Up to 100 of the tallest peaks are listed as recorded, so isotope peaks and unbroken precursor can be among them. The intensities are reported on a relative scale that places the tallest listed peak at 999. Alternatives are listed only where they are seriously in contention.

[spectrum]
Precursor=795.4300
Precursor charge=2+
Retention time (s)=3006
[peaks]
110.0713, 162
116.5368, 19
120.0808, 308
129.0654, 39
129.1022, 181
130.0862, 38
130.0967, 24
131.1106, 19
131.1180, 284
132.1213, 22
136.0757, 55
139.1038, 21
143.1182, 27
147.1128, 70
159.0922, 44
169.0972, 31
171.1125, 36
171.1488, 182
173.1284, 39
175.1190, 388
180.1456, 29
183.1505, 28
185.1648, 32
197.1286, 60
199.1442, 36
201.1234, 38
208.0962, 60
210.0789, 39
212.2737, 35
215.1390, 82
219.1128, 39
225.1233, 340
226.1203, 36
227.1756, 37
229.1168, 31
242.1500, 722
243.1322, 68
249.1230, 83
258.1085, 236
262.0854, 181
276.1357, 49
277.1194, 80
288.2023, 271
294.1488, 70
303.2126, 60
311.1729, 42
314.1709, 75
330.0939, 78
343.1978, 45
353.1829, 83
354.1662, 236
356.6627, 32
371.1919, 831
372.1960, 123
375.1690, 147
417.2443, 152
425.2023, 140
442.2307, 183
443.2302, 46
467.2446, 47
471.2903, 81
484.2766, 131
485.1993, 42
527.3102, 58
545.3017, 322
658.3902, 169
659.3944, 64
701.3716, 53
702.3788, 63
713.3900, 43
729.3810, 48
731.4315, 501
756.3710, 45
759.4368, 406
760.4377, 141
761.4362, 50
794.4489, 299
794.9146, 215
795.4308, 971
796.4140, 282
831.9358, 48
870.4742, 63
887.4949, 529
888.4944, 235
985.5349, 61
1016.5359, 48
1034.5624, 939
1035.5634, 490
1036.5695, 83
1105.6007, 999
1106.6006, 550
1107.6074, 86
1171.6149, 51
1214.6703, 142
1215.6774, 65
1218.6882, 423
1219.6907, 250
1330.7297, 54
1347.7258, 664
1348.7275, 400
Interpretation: LQELAFQTIQEIR with an M+1 precursor 90%
Molecular formula: C71H117N19O22
From protein: DNA replication ATP-dependent helicase/nuclease DNA2 (DNA2, P51530)
Protein's organism: Homo sapiens
Stretches of unproven order: L1-Q2
Peak annotations: y1 175.1190, y2 288.2023, y3 417.2443, y4 545.3017, y5 658.3902, y6 759.4368, y7 887.4949, y8 1034.5624, y9 1105.6007, y10 1218.6882, y11 1347.7258, b2 242.1500, b3 371.1919, b4 484.2766, b6 702.3788, y7-NH3 870.4742, b2-NH3 225.1233, b3-H2O 353.1829, b3-NH3 354.1662, a3 343.1978, internal TI-H2O 197.1286, internal TI 215.1390, internal AF 219.1128, internal EL 243.1322, internal QE 258.1085, internal FQ 276.1357, internal ELA 314.1709, internal QELA 442.2307, Imm-F 120.0808, b3 isotope 372.1960, internal QELA isotope 443.2302, y5 isotope 659.3944, y6 isotope 760.4377, y6 2nd isotope 761.4362, y7 isotope 888.4944, y8 isotope 1035.5634, y8 2nd isotope 1036.5695, y9 isotope 1106.6006, y9 2nd isotope 1107.6074, y10 isotope 1219.6907, y11 isotope 1348.7275

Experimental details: The sample was obtained from Homo sapiens. Digestion protease: trypsin. The data were collected using HCD fragmentation.